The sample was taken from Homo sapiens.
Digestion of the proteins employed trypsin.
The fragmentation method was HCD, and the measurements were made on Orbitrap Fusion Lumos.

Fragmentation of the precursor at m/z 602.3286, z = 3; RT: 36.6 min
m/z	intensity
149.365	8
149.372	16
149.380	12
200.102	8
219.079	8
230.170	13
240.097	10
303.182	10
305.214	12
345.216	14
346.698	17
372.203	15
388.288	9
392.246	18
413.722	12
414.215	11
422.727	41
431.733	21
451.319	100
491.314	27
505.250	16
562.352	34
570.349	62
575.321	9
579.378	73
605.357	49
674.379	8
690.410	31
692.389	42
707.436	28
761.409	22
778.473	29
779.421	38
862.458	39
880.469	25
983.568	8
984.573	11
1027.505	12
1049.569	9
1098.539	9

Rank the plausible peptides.
(+304.21)-SVNSSTM(+15.99)AQQK(+304.21)
Confidence in the match: firm, 99%

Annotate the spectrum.
200.102	internal-AQ
219.079	internal-M(+15.99)A
305.214	intact tag
392.246	b1
451.319	y1
491.314	b2
562.352	y2-NH3
579.378	y2
605.357	b3
674.379	b4-H2O
690.410	y3-NH3
692.389	b4
707.436	y3
761.409	b5-H2O
778.473	y4
779.421	b5
862.458	b6-H2O
880.469	b6
1027.505	b7
1098.539	b8

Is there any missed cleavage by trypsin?
No missed sites.